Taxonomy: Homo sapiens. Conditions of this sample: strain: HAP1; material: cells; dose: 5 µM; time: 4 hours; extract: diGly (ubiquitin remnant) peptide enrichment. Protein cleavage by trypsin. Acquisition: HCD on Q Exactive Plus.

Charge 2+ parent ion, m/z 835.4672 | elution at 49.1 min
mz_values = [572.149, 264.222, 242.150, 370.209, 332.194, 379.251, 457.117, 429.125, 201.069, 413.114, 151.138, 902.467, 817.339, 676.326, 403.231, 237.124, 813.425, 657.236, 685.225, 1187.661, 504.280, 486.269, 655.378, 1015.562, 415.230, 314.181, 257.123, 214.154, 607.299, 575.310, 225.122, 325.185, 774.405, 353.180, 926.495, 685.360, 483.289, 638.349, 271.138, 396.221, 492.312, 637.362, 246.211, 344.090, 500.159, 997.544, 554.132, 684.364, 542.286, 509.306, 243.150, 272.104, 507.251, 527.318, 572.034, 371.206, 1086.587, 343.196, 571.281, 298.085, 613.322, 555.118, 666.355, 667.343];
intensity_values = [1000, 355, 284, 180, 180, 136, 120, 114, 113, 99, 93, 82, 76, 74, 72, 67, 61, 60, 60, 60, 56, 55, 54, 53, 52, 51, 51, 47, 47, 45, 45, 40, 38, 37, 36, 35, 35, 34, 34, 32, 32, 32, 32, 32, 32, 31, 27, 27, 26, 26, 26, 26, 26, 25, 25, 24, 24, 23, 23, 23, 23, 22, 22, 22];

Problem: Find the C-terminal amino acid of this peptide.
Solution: A, alanine.

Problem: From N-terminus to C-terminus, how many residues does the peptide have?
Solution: The peptide has 16 residues.

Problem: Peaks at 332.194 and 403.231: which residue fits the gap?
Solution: Gap: 71.037 | Match: alanine (A) | Residue mass: 71.037

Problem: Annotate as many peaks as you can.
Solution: 332.194 y2 +K(gg)A, 403.231 y3 +A, 504.280 y4 +T, 575.310 y5 +A, 774.405 y7 +AQ, 902.467 y9 +GA, 1015.562 y10 +L, 1086.587 y11 +A, 1187.661 y12 +T, 242.150 b2 +IQ, 370.209 b3 +Q, 483.289 b4 +L, 655.378 b6 +TA, 314.181 y2-18, 486.269 y4-18, 685.360 y6-18, 997.544 y10-18, 225.122 b2-17, 353.180 b3-17, 637.362 b6-18, 638.349 b6-17, 214.154 a2, 271.138 int. AAQ, 325.185 int. QLT-18, 343.196 int. QLT, 415.230 int. TAK(gg)

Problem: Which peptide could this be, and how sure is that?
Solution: IQQLTALGAAQATAK(gg)A
Reliability: very strong

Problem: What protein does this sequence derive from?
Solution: Prefoldin subunit 5 (PFDN5, Q99471), residues 139 to 154.

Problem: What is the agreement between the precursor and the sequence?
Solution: Calculated m/z: 835.4652; error: +2.4 ppm.